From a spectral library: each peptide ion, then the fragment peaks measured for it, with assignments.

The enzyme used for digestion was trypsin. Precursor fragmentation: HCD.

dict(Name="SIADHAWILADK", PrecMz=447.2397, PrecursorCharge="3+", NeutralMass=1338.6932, peaks={105.066: 2.5, 110.071: (20.8, "imm(H)"), 120.081: 9.2, 128.107: 7.4, 129.102: (14.6, "y1-H2O"), 130.086: (11.1, "y1-NH3"), 141.066: 2.3, 147.113: (19.3, "y1"), 155.118: 1.5, 156.077: 3.4, 157.134: 1.7, 159.077: (1.3, "int AD-CO"), 159.092: (2.7, "imm(W)"), 173.128: (100.0, "a2"), 181.108: (1.7, "int HA-CO"), 187.072: (1.6, "int AD"), 201.124: (8.3, "b2"), 209.103: (6.8, "int HA"), 217.098: 1.2, 225.098: (1.1, "int DH-CO"), 226.119: 3.0, 227.175: (1.2, "int IL"), 227.276: 3.5, 244.129: (2.9, "y2-H2O"), 245.113: (1.6, "y2-NH3"), 253.093: (4.7, "int DH"), 258.124: (4.9, "int AW"), 260.197: 1.9, 262.140: (15.3, "y2"), 272.176: (2.0, "int WI-CO"), 300.153: (1.3, "int IAD"), 300.171: (2.3, "int WI"), 306.120: 6.2, 324.130: (17.2, "int ADH"), 333.177: (13.2, "y3"), 352.126: 1.2, 367.172: 2.7, 371.209: (3.4, "int AWI"), 377.158: 2.2, 395.165: (10.9, "int ADHA"), 477.265: (11.5, "y8²⁺"), 484.292: (1.3, "int AWIL"), 508.261: 2.2, 510.209: (1.3, "int DHAW"), 524.244: (1.3, "b5"), 530.784: (1.3, "b10-H2O²⁺"), 534.778: (2.0, "y9²⁺"), 553.252: 3.3, 559.344: (4.3, "y5"), 561.293: (2.9, "y10-H2O²⁺"), 563.235: 1.4, 570.296: (7.6, "y10²⁺"), 581.247: 10.3, 595.288: (1.8, "b6"), 621.351: 1.4, 632.362: 1.5, 666.337: 1.8, 676.321: 2.0, 694.332: 9.1, 745.425: (12.1, "y6"), 747.391: 1.2, 807.415: 4.0, 816.462: (11.3, "y7"), 878.449: 1.4})
Posterior probability: 99%

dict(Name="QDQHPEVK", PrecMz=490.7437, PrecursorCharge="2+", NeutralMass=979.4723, peaks={101.071: (27.4, "a1"), 110.071: (66.7, "imm(H)"), 129.102: (54.3, "y1-H2O"), 130.086: (49.8, "y1-NH3"), 147.113: (60.4, "y1"), 175.119: 4.9, 181.061: 8.3, 198.087: 7.9, 199.108: (5.9, "int PE-CO"), 216.098: (3.8, "a2"), 220.120: 4.8, 221.104: 13.8, 226.082: (13.4, "b2-H2O"), 227.067: (14.0, "b2-NH3"), 227.103: (44.3, "int PE"), 227.276: 8.8, 228.171: (9.5, "y2-H2O"), 235.119: (8.6, "int HP"), 244.093: (13.0, "b2"), 246.181: (67.3, "y2"), 248.114: 4.2, 249.098: 12.8, 305.172: (4.7, "y5²⁺"), 326.171: (21.2, "int PEV"), 345.154: 15.7, 346.152: (11.8, "int HPE-H2O"), 354.141: (16.1, "b3-H2O"), 357.213: (8.9, "y3-H2O"), 359.152: (36.2, "b6-H2O²⁺"), 360.194: (7.0, "y6-H2O²⁺"), 360.687: (8.4, "y6-NH3²⁺"), 364.162: (5.1, "int HPE"), 372.151: (7.0, "b3"), 375.224: (7.5, "y3"), 394.688: 5.9, 446.179: 4.2, 447.163: 9.7, 463.203: 16.2, 464.189: 42.3, 472.277: (100.0, "y4"), 474.174: 3.6, 475.157: 3.7, 475.195: 5.5, 481.738: (45.5, "prec-H2O²⁺"), 482.230: (24.5, "prec-NH3²⁺"), 509.210: (5.3, "b4"), 589.238: (3.8, "b5-NH3"), 591.326: (10.7, "y5-H2O"), 609.334: (9.8, "y5"), 642.355: 6.7, 689.300: 4.5, 690.285: 15.0, 701.254: 4.9, 717.294: (15.9, "b6-H2O"), 718.279: (38.0, "b6-NH3"), 719.382: (3.6, "y6-H2O"), 720.367: (7.0, "y6-NH3"), 735.304: (4.2, "b6"), 737.393: (5.7, "y6"), 788.370: 3.9, 789.352: 10.4, 816.364: (4.0, "b7-H2O"), 817.348: (6.8, "b7-NH3"), 852.420: (10.4, "y7")})
Posterior probability: 99%